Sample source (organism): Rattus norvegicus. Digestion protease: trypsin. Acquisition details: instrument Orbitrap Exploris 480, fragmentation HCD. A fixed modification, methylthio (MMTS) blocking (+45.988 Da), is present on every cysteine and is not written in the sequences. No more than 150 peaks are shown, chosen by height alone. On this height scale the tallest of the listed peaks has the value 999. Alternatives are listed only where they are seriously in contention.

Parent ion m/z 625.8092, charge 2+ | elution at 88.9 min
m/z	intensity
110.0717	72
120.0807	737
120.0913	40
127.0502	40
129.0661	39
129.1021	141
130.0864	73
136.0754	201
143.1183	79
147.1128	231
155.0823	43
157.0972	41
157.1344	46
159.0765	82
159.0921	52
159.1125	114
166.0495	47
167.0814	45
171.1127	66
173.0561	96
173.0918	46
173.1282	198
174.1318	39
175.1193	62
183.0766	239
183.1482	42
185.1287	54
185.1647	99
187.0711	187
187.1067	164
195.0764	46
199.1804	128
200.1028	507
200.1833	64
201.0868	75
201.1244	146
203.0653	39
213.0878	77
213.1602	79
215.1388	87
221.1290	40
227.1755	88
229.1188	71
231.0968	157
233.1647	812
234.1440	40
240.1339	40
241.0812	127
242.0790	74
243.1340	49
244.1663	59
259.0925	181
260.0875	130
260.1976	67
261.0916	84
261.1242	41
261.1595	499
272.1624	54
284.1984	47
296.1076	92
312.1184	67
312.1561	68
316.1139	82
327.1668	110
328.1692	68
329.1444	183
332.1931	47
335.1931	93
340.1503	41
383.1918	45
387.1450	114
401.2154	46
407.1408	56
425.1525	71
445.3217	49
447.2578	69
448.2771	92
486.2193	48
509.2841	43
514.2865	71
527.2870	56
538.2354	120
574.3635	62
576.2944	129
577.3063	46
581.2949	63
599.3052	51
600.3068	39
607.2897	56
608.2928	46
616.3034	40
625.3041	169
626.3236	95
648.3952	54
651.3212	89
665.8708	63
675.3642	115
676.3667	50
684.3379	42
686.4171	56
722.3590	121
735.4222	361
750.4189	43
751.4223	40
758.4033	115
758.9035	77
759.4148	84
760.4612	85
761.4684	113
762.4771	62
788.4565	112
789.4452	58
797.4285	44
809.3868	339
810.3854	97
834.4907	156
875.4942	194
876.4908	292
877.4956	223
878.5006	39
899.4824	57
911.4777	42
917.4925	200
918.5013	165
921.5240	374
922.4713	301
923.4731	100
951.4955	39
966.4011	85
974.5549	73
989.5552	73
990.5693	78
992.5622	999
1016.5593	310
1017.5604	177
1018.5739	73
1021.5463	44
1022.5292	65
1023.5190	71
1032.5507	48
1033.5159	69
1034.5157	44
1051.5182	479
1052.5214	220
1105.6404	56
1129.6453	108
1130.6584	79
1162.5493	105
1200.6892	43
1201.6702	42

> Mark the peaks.
147.1128 y1 +K
296.1076 y2 +C
425.1525 y3 +E
538.2354 y4 +L
651.3212 y5 +L
722.3590 y6 +A
809.3868 y7 +S
922.4713 y8 +L
1051.5182 y9 +E
200.1028 b2 +AQ
329.1444 b3 +E
129.1021 y1-H2O
130.0864 y1-NH3
407.1408 y3-H2O
1033.5159 y9-H2O
1162.5493 y10-NH3
183.0766 b2-NH3
312.1184 b3-NH3
272.1624 int LSA
810.3854 y7 M+1
923.4731 y8 M+1
1034.5157 y9-H2O M+1
1052.5214 y9 M+1

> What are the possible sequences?
AQELSALLECK
Confidence: confident, 99%
Other possibilities: -

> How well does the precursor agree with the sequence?
Since the calculated m/z is 625.8096, the error works out to -0.6 ppm.